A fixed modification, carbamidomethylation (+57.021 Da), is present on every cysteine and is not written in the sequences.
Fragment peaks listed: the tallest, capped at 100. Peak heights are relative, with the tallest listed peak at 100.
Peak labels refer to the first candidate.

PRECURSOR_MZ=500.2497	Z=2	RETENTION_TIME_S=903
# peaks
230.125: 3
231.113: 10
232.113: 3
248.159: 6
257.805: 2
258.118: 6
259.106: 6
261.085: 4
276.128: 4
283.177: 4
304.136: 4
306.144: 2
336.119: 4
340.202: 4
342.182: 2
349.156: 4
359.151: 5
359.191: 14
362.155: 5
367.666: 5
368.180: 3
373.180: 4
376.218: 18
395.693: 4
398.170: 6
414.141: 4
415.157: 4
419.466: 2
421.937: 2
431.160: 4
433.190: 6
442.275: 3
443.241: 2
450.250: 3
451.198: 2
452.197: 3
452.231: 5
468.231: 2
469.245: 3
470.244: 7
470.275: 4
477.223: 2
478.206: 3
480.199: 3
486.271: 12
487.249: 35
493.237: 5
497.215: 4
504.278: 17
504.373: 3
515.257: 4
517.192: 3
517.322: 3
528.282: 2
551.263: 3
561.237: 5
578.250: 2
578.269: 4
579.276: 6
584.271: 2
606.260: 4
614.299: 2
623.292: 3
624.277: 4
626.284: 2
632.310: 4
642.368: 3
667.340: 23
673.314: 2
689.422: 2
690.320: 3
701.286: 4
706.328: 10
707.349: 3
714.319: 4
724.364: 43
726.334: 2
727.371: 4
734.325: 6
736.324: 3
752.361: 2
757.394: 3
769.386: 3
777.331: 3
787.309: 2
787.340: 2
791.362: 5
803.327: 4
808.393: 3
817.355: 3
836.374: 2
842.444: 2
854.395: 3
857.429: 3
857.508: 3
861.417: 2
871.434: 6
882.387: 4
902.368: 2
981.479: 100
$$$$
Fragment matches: y2 = 248.159, y3 = 376.218, y4 = 504.278, y5 = 667.340, y6 = 724.364, y7 = 871.434, b5 = 624.277, y3-NH3 = 359.191, y4-H2O = 486.271, y4-NH3 = 487.249, y7-NH3 = 854.395, b2-NH3 = 259.106, b4-H2O = 478.206, b5-H2O = 606.260, b6-H2O = 734.325
What it could be:
- QFGYQQTK (prob. 99%)
PTMs: none; Theoretical neutral mass: 998.4821 Da; Error: +2.7 ppm; Explained intensity: 33%; Bonds covered: 6 of 7; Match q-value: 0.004; Neutral mass: 998.485 Da; Cleavage: one end was not made by the enzyme; Stretches of unproven order: T7-K8

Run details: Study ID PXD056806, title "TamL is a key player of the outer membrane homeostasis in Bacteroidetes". The sample analysed here came from Flavobacterium johnsoniae. Experimental condition: medium: CYE medium. Proteins were digested with trypsin. Run on timsTOF Pro.